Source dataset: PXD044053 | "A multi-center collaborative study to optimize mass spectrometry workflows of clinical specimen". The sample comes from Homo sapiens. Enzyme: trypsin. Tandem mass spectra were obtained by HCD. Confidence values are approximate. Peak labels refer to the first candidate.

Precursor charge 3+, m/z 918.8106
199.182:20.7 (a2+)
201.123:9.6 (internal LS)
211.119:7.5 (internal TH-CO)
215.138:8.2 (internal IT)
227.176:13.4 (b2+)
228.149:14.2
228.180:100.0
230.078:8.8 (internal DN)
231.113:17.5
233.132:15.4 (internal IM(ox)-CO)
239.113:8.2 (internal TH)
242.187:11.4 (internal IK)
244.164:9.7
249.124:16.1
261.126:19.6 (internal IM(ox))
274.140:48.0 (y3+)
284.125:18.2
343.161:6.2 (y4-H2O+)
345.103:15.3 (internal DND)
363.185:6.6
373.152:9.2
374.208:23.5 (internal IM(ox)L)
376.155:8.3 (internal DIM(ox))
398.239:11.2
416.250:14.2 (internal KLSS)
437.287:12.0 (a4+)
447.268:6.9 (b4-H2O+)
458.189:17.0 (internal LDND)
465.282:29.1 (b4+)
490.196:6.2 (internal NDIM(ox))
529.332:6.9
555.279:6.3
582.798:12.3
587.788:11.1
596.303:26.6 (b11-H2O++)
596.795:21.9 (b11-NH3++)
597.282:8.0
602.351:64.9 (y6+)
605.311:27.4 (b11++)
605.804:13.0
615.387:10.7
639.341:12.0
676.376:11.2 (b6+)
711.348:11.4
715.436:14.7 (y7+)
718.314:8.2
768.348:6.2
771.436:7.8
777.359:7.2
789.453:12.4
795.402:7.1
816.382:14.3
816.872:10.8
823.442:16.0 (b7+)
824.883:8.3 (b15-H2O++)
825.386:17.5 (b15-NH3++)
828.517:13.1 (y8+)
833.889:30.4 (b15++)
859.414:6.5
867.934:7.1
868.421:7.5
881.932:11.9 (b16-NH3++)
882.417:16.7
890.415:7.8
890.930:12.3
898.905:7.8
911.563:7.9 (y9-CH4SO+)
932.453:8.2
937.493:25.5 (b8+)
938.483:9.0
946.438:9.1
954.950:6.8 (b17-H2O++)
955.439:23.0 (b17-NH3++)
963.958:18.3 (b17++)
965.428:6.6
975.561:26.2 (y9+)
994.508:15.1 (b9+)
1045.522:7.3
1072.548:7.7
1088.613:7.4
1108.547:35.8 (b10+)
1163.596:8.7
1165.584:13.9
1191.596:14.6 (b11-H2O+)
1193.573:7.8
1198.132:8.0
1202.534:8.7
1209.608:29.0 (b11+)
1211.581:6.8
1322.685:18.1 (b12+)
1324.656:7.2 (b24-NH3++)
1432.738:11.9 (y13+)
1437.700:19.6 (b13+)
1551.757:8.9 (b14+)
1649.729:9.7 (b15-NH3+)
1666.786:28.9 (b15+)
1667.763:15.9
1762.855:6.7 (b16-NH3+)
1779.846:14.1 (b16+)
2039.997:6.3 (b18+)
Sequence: IITHPNFNGNTLDNDIM(ox)LIKLSSPA, probability 99%
Monoisotopic mass: 2753.4058 Da; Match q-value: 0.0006; From protein: Trypsin (P00761); Organism: Sus scrofa; Termini: one end was not made by the enzyme